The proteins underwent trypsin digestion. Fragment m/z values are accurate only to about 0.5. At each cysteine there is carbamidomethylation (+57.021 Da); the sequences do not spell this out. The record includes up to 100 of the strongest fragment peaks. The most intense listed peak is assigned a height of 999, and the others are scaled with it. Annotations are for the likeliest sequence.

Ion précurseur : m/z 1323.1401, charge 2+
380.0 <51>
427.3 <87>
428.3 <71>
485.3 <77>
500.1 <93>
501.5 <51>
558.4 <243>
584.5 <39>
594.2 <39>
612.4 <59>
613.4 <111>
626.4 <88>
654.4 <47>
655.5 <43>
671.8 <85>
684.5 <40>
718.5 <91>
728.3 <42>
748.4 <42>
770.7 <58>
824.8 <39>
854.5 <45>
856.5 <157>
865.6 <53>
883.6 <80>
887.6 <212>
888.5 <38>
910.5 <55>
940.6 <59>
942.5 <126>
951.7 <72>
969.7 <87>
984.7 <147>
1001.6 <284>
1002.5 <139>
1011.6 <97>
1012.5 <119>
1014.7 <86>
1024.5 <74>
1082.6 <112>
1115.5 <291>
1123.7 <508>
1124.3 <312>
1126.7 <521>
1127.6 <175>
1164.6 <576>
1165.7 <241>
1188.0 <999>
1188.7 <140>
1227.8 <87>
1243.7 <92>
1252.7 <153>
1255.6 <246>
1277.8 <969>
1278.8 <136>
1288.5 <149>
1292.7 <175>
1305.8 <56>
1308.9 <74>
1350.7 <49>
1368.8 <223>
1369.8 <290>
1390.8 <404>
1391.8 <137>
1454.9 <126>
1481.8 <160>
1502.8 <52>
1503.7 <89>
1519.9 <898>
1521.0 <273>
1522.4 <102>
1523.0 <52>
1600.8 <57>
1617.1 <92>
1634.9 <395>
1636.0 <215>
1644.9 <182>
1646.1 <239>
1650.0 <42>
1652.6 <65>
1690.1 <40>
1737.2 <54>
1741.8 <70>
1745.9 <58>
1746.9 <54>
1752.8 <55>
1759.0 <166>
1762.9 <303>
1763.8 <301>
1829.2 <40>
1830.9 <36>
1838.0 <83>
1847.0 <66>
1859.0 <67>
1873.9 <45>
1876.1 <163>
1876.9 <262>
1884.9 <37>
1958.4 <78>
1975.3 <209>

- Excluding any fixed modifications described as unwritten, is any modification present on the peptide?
  No.

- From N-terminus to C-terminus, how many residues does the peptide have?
  Residue count: 23.

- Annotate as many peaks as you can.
  501.5 [y3] | 558.4 [y4] | 887.6 [y7] | 1001.6 [y8] | 1164.6 [y9] | 1277.8 [y10] | 1390.8 [y11] | 1519.9 [y12] | 1634.9 [y13] | 1762.9 [y14] | 1876.1 [y15] | 1123.7 [y19²⁺] | 1188.0 [y20²⁺] | 883.6 [b9] | 1011.6 [b10] | 1126.7 [b11] | 1255.6 [b12] | 1368.8 [b13] | 1481.8 [b14] | 1644.9 [b15] | 1759.0 [b16] | 654.4 [y5-NH3] | 984.7 [y8-NH3] | 1502.8 [y12-NH3] | 1745.9 [y14-NH3] | 1859.0 [y15-NH3] | 865.6 [b9-H2O] | 1350.7 [b13-H2O] | 613.4 [a7] | 888.5 [y7 iso1] | 1002.5 [y8 iso1] | 1127.6 [b11 iso1] | 1165.7 [y9 iso1] | 1278.8 [y10 iso1] | 1391.8 [y11 iso1] | 1521.0 [y12 iso1] | 1636.0 [y13 iso1] | 1746.9 [y14-NH3 iso1] | 1763.8 [y14 iso1]

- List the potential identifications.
  AAEKPGSEIQDEILYNSEIGYYR - very high, 99%

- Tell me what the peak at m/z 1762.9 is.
  The m/z 1762.9 peak is y14, meaning the last 14 residues (QDEILYNSEIGYYR), charge 1+.